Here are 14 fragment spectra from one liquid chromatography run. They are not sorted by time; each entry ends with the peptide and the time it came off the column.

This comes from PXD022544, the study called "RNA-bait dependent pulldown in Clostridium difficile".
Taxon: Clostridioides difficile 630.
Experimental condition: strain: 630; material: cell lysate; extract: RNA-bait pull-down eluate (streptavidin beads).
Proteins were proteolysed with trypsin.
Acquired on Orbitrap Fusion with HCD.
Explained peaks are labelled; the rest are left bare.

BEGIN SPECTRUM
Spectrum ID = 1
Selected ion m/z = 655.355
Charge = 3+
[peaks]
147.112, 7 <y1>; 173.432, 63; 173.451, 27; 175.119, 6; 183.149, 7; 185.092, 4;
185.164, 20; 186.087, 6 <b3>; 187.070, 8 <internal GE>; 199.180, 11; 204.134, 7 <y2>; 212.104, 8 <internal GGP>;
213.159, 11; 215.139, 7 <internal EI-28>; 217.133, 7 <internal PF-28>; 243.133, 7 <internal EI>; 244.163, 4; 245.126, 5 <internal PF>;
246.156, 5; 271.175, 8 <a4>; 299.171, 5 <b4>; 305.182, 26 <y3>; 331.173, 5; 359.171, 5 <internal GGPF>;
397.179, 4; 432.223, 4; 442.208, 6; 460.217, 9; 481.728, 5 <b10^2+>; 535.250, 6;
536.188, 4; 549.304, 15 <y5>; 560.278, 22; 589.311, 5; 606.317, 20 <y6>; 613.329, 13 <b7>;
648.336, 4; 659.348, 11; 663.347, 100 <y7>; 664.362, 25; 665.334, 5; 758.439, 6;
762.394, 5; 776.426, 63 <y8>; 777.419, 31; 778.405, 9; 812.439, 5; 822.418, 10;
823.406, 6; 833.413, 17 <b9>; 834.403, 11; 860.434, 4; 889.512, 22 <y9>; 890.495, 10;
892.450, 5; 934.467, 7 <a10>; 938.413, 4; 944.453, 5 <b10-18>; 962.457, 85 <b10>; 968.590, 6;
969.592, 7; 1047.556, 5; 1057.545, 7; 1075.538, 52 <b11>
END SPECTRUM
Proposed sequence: AGGIKGEYGEIILGGPFTGK (99%)
Elution time: 31.3 minutes

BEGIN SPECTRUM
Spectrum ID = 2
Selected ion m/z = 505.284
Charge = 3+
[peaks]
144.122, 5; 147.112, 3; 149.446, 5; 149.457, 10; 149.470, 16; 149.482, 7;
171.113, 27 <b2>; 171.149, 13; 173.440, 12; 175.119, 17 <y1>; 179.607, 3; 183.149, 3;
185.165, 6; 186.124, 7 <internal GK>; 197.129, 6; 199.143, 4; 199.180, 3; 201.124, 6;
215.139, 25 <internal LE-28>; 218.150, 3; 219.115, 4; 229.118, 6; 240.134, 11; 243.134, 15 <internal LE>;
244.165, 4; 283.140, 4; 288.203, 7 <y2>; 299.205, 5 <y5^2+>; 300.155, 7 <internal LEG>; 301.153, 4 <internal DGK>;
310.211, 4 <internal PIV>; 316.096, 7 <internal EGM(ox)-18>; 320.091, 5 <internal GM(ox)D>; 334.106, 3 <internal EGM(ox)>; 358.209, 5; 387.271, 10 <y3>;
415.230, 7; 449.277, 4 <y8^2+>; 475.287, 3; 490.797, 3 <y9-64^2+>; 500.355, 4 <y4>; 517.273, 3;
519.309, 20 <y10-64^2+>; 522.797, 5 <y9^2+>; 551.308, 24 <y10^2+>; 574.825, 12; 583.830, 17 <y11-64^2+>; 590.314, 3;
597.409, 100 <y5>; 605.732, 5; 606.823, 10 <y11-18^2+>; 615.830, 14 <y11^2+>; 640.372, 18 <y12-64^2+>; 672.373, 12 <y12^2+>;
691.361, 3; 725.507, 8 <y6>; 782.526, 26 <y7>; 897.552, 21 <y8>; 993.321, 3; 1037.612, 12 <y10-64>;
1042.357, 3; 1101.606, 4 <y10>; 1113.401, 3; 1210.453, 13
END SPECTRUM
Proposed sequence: AVLEGM(ox)DGKPIVIR (99%)
Elution time: 24.9 minutes

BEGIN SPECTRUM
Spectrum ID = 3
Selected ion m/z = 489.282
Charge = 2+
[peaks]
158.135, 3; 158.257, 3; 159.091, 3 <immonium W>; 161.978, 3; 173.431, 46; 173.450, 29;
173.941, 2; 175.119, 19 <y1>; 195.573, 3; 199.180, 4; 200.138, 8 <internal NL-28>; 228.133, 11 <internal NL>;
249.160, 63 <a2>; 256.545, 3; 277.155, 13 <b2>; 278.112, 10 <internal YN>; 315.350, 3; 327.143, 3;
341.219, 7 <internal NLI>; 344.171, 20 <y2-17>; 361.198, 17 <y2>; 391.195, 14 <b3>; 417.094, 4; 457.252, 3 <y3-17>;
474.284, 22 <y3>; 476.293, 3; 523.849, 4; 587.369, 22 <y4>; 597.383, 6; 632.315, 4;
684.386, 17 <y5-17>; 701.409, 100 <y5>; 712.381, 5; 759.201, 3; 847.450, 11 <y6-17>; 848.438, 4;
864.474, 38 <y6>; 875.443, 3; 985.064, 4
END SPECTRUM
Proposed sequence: LYNLIWR (99%)
Elution time: 32.8 minutes

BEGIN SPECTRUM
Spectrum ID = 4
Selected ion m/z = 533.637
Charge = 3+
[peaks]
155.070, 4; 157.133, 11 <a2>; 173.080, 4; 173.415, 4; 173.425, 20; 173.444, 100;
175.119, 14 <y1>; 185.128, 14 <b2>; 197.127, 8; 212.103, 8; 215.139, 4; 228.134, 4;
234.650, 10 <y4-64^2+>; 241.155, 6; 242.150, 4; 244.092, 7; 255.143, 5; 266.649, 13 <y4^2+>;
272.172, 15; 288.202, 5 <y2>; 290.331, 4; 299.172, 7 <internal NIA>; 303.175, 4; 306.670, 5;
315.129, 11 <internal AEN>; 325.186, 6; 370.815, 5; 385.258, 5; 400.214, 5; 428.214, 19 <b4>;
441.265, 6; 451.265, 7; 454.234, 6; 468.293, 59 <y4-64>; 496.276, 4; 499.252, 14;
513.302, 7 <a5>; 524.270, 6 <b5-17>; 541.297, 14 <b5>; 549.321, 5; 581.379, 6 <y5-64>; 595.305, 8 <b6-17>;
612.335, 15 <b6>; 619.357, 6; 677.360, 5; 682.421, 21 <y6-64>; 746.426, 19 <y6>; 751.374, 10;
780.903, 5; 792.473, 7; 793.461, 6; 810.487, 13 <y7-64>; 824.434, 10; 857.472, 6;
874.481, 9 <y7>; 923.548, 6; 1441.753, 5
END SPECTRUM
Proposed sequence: IAENIAIQTIPM(ox)LR (99%)
Elution time: 31.7 minutes

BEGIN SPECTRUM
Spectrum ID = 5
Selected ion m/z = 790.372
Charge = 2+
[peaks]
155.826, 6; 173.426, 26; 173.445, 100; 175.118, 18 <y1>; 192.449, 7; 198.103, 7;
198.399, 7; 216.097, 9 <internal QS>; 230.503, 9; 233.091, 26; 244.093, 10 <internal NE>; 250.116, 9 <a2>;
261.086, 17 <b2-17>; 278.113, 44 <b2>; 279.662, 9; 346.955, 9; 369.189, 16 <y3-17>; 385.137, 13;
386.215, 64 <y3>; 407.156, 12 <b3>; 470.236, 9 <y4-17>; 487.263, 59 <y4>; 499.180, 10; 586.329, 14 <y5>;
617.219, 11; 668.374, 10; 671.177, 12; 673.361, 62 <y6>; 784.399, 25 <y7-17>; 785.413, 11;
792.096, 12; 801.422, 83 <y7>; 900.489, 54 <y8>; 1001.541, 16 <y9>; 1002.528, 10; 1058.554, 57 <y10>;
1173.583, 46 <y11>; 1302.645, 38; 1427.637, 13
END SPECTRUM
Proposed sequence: YNEDGTVQSVTPNR (99%)
Elution time: 21.0 minutes

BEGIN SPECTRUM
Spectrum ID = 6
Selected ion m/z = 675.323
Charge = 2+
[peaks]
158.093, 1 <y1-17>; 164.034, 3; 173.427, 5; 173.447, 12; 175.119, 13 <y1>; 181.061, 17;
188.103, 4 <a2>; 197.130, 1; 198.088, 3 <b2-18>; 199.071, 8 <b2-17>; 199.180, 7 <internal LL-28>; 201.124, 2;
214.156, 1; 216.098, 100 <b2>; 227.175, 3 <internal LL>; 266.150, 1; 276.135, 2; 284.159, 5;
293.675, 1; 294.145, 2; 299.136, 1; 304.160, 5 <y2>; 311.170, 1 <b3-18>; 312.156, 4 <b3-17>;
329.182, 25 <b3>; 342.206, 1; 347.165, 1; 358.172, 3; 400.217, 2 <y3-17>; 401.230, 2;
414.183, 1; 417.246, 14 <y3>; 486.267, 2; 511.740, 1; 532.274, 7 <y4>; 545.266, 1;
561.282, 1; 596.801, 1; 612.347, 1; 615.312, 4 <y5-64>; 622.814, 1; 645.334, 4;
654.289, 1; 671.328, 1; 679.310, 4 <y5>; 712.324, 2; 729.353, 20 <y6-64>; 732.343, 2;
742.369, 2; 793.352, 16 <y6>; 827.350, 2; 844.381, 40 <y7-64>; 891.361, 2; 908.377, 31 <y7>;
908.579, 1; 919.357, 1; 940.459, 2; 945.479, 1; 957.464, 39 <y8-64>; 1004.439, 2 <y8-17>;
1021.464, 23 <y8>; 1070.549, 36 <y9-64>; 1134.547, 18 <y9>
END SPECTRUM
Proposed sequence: SQLLDNM(ox)DLER (99%)
Elution time: 25.0 minutes

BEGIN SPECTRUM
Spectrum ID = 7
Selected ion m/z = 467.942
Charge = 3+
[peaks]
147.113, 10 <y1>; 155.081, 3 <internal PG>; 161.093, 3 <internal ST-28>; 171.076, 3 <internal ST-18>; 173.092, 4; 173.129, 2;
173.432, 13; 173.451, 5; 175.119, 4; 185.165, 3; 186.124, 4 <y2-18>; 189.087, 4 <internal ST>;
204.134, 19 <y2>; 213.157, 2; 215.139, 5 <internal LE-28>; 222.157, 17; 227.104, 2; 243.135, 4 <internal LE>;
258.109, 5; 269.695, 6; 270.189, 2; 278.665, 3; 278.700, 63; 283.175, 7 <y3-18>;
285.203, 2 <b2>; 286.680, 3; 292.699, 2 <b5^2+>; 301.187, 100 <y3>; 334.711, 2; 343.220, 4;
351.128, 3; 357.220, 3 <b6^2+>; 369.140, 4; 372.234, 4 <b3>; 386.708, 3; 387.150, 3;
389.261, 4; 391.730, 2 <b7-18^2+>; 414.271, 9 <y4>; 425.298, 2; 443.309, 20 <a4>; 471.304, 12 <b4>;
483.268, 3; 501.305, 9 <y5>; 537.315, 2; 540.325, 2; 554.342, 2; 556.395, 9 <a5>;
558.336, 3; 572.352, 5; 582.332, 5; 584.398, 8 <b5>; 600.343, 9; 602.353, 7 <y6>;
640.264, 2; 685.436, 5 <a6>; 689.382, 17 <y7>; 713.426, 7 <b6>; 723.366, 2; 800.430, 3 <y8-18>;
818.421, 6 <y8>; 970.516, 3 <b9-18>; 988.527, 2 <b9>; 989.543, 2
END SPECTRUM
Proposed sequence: RKSVLESTSLPGK (99%)
Elution time: 20.4 minutes

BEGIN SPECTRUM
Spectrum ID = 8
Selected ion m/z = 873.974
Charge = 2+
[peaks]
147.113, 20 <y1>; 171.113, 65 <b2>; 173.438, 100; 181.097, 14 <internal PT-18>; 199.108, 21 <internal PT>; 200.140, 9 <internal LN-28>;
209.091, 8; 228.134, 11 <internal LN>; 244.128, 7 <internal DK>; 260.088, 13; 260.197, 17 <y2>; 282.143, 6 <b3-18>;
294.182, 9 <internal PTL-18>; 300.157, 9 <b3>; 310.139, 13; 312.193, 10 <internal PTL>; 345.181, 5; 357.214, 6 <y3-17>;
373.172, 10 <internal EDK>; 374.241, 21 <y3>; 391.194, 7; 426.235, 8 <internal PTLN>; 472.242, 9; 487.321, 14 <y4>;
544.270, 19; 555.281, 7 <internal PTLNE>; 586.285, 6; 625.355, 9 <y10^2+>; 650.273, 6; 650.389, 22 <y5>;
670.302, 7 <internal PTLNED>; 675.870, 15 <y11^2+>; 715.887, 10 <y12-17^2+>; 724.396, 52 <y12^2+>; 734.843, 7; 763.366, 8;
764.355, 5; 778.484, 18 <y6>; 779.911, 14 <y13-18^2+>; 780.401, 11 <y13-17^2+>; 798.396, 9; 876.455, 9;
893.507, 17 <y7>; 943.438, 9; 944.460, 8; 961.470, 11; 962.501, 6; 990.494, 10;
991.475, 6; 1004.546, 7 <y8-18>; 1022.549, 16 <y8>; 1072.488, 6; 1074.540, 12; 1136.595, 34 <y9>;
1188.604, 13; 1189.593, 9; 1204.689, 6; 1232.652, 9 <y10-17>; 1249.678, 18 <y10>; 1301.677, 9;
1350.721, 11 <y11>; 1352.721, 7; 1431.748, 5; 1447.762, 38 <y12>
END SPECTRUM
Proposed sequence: GIEPTLNEDKYLNIK (90%)
Elution time: 27.6 minutes

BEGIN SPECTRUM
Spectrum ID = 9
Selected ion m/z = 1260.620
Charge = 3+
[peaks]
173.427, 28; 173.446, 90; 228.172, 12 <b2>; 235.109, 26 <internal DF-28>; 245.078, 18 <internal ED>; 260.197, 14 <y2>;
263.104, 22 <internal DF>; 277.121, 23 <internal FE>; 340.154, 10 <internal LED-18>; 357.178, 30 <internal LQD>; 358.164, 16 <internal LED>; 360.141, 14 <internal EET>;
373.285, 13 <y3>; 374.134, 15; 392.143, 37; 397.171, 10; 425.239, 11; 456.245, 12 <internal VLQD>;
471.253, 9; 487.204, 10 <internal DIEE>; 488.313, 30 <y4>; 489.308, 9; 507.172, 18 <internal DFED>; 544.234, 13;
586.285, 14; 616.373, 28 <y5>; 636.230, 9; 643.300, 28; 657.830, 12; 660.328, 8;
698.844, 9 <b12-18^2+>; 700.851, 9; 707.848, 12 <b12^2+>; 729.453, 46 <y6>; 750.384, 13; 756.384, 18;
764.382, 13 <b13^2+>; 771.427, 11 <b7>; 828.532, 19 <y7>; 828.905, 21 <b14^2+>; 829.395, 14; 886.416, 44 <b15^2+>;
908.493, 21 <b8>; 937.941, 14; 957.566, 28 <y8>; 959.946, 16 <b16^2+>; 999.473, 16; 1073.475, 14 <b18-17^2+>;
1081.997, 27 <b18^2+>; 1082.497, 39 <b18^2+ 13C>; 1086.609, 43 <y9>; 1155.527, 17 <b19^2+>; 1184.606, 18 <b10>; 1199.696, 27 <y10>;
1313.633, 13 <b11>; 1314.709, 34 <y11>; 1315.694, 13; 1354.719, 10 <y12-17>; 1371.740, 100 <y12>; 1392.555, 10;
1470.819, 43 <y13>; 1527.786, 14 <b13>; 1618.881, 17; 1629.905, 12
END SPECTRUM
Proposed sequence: VKEETLAHFEETLEDFEDFVGDIEEVLQDIIK (99%)
Elution time: 39.5 minutes

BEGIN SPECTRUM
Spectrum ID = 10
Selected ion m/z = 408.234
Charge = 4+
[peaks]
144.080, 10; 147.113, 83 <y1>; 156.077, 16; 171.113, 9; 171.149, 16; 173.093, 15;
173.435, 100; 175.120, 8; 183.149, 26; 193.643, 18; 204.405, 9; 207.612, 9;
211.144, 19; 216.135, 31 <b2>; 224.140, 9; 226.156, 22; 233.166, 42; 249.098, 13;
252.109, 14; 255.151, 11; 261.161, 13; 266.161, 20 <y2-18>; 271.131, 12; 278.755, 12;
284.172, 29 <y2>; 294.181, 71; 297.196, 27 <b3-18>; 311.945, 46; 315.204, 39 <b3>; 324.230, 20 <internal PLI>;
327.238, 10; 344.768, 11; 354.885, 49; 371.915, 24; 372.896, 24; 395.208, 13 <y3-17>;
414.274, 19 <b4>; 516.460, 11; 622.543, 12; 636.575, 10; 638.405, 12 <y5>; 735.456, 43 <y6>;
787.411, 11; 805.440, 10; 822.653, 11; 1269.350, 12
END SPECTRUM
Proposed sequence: SKVVETNHPLIQHK (99%)
Elution time: 17.1 minutes

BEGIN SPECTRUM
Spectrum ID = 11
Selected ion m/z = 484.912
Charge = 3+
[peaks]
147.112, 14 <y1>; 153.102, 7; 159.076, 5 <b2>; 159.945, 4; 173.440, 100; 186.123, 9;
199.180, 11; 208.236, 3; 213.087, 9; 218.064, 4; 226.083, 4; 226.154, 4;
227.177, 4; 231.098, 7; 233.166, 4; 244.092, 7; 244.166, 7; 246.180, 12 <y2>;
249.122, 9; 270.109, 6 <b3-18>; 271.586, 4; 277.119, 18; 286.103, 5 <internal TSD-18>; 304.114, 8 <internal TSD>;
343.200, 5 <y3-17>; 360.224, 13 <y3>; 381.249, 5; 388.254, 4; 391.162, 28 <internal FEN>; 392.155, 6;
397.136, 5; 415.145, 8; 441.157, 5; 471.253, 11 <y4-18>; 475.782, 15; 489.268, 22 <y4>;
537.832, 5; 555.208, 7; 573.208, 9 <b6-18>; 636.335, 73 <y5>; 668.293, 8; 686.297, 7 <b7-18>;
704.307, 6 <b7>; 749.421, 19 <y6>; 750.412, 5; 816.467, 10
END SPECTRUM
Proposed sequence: GTETSDLIFENVK (99%)
Elution time: 30.1 minutes

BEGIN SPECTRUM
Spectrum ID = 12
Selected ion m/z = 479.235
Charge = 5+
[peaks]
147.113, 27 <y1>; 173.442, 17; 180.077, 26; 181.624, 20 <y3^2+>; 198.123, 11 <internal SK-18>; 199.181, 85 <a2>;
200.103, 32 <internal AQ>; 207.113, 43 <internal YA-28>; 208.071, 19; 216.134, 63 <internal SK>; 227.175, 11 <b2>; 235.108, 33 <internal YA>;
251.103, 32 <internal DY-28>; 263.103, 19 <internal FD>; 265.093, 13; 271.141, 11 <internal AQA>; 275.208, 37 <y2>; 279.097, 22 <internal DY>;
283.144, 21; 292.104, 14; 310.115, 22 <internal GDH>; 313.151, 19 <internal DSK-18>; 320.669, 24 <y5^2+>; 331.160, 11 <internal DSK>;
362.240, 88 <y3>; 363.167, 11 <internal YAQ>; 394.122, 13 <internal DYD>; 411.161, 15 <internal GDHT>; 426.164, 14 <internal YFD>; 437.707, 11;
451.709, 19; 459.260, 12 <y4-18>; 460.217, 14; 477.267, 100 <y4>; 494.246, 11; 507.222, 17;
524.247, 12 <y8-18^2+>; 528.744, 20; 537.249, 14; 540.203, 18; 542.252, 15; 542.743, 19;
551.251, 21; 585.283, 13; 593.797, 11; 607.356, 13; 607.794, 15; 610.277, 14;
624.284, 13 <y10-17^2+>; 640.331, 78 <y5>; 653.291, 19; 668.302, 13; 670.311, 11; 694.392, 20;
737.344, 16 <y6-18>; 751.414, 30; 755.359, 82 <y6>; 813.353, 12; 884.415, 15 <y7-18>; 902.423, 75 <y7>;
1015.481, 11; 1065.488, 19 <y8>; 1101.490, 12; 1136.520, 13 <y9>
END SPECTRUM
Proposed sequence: IIGDHTEKYAQAYFDYDSKK (99%)
Elution time: 24.9 minutes

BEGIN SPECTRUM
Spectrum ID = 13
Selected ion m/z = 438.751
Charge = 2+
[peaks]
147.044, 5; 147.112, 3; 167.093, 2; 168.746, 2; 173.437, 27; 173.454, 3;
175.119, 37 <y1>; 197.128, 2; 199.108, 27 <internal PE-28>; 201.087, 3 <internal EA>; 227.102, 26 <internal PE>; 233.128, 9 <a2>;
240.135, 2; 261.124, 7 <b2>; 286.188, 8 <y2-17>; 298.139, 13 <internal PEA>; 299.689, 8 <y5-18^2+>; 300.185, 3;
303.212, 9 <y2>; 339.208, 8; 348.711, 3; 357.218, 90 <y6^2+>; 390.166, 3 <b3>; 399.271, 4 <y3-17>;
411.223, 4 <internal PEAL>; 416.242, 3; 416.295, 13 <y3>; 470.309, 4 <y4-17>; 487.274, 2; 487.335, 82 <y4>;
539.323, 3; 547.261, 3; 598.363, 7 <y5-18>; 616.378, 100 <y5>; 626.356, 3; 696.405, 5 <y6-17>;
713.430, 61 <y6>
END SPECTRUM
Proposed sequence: YPEALKR (99%)
Elution time: 18.8 minutes

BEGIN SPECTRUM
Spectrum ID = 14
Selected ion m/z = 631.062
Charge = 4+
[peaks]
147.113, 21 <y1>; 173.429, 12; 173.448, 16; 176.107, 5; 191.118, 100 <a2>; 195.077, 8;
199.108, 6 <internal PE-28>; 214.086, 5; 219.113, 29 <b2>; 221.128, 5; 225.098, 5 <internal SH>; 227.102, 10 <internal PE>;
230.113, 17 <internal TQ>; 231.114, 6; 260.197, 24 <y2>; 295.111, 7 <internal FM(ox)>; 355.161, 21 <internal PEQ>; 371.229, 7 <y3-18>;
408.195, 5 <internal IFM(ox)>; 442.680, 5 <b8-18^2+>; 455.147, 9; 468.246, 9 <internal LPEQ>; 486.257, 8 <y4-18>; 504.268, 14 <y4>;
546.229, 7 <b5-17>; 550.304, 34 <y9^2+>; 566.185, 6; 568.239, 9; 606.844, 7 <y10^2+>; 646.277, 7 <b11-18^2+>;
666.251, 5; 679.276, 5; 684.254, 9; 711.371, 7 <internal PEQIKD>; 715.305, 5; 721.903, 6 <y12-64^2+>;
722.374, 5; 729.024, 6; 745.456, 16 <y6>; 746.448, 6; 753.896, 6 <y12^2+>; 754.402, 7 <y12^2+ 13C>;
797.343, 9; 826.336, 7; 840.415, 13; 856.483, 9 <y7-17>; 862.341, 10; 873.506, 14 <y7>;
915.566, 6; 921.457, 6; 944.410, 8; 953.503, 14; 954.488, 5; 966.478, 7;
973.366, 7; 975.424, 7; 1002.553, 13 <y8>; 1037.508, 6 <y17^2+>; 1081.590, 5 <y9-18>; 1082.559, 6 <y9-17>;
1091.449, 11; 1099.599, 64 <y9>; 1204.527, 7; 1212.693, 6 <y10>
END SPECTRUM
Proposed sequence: AFTQDDSHIFM(ox)LPEQIKDEIK (99%)
Elution time: 31.8 minutes